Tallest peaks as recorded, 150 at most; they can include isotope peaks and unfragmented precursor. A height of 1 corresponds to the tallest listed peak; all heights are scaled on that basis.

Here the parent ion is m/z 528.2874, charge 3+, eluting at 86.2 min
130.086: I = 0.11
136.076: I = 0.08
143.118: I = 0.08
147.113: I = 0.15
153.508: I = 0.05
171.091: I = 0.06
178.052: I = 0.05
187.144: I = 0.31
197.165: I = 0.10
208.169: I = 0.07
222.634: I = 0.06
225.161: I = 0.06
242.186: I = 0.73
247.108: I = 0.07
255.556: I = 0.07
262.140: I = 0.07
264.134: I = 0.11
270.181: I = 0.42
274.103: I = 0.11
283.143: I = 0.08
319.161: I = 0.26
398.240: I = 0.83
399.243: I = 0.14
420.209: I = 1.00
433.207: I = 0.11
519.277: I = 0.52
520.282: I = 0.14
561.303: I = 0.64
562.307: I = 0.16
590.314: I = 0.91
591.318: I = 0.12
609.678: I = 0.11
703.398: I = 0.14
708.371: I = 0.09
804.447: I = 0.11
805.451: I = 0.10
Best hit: (+57.02)-VIQYFATIAVTGDK
Probability: 0.75
Alternatives: something else (prob. 0.25)
Observed mass: 1581.840 Da
Matched peaks:
147.113  y(1)
262.140  y(2)
319.161  y(3)
420.209  y(4)
519.277  y(5)
590.314  y(6)
703.398  y(7)
804.447  y(8)
270.181  b(2)
398.240  b(3)
561.303  b(4)
708.371  b(5)
130.086  y(1)-NH3
242.186  a(2)
274.103  TGD internal
136.076  Imm-Y
399.243  b(3) 13C
520.282  y(5) 13C
562.307  b(4) 13C
591.318  y(6) 13C
805.451  y(8) 13C

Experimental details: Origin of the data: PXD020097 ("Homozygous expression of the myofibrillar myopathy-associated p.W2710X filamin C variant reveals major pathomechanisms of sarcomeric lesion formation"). This sample is of Mus musculus origin. The sample: material: soleus muscle fiber sarcoplasm, laser-microdissected; extract: tryptic digest. Digest: trypsin. The instrument was Q Exactive.